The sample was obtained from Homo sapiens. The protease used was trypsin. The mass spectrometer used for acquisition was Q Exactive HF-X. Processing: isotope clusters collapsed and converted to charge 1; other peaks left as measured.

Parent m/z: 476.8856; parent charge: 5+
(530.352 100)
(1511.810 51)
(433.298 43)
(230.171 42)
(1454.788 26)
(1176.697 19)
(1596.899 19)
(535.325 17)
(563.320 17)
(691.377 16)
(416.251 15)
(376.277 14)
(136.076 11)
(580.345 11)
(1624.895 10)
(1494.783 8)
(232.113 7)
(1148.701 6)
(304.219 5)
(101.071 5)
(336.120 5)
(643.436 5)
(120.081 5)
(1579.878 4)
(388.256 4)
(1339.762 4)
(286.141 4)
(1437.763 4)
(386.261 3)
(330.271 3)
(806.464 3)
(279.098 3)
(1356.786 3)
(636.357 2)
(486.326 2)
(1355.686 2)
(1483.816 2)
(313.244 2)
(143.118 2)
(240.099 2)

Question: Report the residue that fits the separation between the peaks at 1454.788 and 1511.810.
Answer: With a residue mass of 57.021, glycine (G) matches the gap of 57.022.

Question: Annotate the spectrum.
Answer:
376.277 y1 +K(tmt)
433.298 y2 +G
530.352 y3 +P
643.436 y4 +L
416.251 b1 +(tmt)-W
563.320 b2 +F
691.377 b3 +Q
1176.697 b5 +QK(tmt)
1339.762 b6 +Y
1454.788 b7 +D
1511.810 b8 +G
1624.895 b9 +I
1437.763 b7-NH3
1494.783 b8-NH3
388.256 a1
535.325 a2
1148.701 a5
1483.816 a8
1596.899 a9
279.098 int(YD)
286.141 int(DGI)
336.120 int(YDG)
486.326 int(QK(tmt))
636.357 int(K(tmt)YD)
101.071 imm(Q)
120.081 imm(F)
136.076 imm(Y)
230.171 whole tag

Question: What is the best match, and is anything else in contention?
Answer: (tmt)-WFQQK(tmt)YDGIILPGK(tmt) 99%